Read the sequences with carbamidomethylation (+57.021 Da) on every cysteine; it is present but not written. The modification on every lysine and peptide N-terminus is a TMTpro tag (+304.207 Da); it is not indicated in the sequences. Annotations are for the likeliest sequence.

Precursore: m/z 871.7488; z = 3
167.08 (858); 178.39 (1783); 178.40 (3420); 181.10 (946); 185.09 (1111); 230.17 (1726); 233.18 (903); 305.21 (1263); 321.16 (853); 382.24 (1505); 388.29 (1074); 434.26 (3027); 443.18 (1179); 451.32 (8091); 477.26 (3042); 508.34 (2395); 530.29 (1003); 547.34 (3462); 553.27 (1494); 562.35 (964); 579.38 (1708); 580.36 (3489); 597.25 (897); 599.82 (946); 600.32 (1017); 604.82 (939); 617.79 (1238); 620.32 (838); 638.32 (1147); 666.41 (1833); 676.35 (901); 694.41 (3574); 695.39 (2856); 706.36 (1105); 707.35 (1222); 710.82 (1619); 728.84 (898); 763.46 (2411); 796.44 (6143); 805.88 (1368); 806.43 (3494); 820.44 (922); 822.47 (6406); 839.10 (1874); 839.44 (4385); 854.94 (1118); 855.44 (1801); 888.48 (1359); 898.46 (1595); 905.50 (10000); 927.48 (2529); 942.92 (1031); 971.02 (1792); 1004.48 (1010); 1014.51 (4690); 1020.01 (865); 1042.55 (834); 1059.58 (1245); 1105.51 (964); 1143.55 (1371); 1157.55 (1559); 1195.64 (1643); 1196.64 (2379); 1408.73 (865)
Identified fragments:
ion	m/z
y_1+	451.32
y_2+	580.36
y_3+	695.39
y_4+	796.44
y_5+	927.48
y_6+	1014.51
y_7+	1143.55
y_10++	728.84
y_12++	805.88
b_1+	434.26
b_2+	547.34
b_3+	694.41
b_4+	822.47
b_7+	1157.55
y_2-H2O+	562.35
b_5-H3PO4+	905.50
b_7-H3PO4+	1059.58
a_3+	666.41
PS-H2O internal	167.08
PS internal	185.09
PSEE internal	443.18
PGPSEE internal	597.25
cleaved tag	305.21
Match: ELFQT(ph)PGPSEESMTDEK
Match probability: 0.99
Calculated mass: 2612.2214 Da
Error: +1.2 ppm
Bonds covered: 13 of 16
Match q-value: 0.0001
Source protein: Proliferation marker protein Ki-67 (MKI67, P46013)
Residues: 1107-1123
Protein's organism: Homo sapiens
Observed mass: 2612.225 Da
Order taken from the database: P6-G7, P8-E10

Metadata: Origin (species): Homo sapiens. Experimental condition: extract: phosphopeptide enrichment (Fe-NTA). The proteins had been digested by trypsin. Measured on Orbitrap Fusion Lumos (HCD).